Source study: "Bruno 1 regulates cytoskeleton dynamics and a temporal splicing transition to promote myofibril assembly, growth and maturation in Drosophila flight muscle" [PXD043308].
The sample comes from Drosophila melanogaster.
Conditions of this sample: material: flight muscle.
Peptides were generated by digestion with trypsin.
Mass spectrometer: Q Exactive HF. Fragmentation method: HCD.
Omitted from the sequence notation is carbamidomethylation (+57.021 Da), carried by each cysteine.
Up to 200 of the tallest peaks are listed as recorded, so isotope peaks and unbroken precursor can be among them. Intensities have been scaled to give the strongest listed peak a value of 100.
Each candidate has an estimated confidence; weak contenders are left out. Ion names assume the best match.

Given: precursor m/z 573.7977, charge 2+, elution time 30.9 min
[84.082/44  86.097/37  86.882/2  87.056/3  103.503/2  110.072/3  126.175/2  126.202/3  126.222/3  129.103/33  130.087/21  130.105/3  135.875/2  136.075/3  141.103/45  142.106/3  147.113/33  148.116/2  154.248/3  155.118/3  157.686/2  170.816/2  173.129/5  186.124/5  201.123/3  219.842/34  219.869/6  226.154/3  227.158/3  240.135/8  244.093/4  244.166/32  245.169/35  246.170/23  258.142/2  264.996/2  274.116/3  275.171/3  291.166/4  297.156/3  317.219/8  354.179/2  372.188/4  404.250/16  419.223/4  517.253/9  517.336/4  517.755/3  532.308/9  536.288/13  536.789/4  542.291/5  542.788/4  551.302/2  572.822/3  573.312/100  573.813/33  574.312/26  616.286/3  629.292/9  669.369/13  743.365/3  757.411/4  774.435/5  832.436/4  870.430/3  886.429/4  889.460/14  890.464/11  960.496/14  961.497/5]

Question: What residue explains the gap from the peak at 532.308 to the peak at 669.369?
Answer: The difference is 137.061, which corresponds to histidine (H), residue mass 137.059.

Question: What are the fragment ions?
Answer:
* 147.113 = y1
* 291.166 = y3
* 419.223 = y4
* 532.308 = y5
* 669.369 = y6
* 832.436 = y7
* 517.253 = y9 2+
* 201.123 = b2
* 129.103 = y1-H2O
* 130.087 = y1-NH3
* 186.124 = y2-H2O
* 258.142 = y5-NH3 2+
* 297.156 = b3-H2O
* 173.129 = a2
* 84.082 = Imm-K-NH3
* 86.097 = Imm-L/I
* 87.056 = Imm-N
* 110.072 = Imm-H
* 136.075 = Imm-Y
* 130.105 = y1-H2O isotope
* 148.116 = y1 isotope
* 517.755 = y9 2+ isotope

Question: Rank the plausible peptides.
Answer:
  LSNYHLQSGK - 99%

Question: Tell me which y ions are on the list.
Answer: y1, y3, y4, y5, y6, y7 and y9.

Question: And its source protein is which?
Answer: Bent, isoform F (bt, D1YSG0), residues 4721 to 4730.

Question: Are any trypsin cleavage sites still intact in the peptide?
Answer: None present.